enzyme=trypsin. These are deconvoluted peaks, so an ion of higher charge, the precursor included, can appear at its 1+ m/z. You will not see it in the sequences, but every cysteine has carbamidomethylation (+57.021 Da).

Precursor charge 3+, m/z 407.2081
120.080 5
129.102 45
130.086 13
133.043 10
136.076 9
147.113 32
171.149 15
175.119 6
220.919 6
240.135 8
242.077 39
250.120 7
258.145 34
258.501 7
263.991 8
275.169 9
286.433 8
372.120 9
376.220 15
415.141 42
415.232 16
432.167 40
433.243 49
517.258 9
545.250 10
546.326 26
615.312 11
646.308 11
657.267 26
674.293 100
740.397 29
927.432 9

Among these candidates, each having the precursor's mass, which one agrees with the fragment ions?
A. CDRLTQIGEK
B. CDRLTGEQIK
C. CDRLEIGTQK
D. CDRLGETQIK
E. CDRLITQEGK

Option C. b and y ions matched: 4 for A, 4 for B, 8 for C, 3 for D and 3 for E.

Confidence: 0.99
Matched peaks:
674.293: b5
433.243: y4
129.102: y1-H2O
415.141: b3-NH3
432.167: b3
258.145: y2-NH3
147.113: y1
546.326: y5
657.267: b5-NH3
415.232: y4-H2O
376.220: y3
130.086: y1-NH3
133.043: a1
545.250: b4
275.169: y2
517.258: a4
927.432: b8-H2O